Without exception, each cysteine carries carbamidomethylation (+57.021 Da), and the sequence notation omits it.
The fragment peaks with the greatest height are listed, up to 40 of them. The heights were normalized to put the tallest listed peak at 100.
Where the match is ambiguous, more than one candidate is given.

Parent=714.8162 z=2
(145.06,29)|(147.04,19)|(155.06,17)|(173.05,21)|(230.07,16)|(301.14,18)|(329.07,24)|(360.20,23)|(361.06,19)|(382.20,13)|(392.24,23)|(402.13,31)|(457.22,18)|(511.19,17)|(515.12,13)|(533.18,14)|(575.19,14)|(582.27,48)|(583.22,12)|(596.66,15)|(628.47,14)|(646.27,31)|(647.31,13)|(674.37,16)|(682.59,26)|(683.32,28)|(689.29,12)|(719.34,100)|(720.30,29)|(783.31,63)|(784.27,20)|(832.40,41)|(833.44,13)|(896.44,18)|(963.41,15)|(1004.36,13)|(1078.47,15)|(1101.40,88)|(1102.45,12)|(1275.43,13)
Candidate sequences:
* TANDMIHAENM(ox)R(+10) | 0.99
PTMs: oxidation on M11 and a heavy SILAC label on R12
Calculated monoisotopic mass: 1427.6161 Da
Precursor mass error: +1.2 ppm
Share of listed intensity explained: 30%
Backbone bonds with an ion: 5 of 11
Source protein: Moesin (MSN, P26038)
Location: 539-550
Taxon: Homo sapiens
Residues the ladder does not order: T1-A2, N3-D4, H7-A8, E9-R12
Peak identities:
  145.06 a2
  155.06 b2-H2O
  173.05 b2
  392.24 y6++ or b7++
  402.13 b4
  515.12 b5-H2O
  533.18 b5
  575.19 y4
  646.27 y5 or b6
  783.31 y6
  784.27 y6 isotope
  896.44 y7

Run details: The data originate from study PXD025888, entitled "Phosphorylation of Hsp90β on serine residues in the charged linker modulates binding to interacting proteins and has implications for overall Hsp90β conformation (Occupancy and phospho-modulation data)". organism=Homo sapiens. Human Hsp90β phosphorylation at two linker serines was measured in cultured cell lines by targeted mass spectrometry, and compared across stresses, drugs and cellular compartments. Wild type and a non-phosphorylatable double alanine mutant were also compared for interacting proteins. Acquisition was done on Orbitrap Fusion. The fragment scans are low resolution (about ±0.5 m/z).